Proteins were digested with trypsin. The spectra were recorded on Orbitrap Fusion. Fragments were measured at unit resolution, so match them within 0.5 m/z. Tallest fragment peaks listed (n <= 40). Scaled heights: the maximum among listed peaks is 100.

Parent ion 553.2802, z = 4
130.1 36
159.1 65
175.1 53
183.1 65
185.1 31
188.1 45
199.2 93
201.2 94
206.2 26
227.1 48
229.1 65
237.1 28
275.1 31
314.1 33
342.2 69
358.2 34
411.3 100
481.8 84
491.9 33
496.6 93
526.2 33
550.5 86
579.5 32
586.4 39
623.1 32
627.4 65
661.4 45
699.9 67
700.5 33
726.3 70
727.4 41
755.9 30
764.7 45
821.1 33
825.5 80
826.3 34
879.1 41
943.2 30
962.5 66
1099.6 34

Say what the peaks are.
y1 +R 175.1 | y3 +HV 411.3 | y3^2 206.2 | y4 +D 526.2 | y5 +T 627.4 | y6 +V 726.3 | y7 +V 825.5 | y8 +H 962.5 | y8^2 481.8 | y9 +H 1099.6 | y9^2 550.5 | y11^2 +WL 699.9 | y12^2 +E 764.7 | y13^2 +L 821.1 | y15^2 +ED 943.2 | y16^3 +P 661.4 | b2 +LD 229.1 | a2 201.2 | imm W 159.1 | y6 13C 727.4 | y7 13C 826.3

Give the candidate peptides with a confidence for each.
LDPEDLEWLHHVVTDHVR, probability 0.99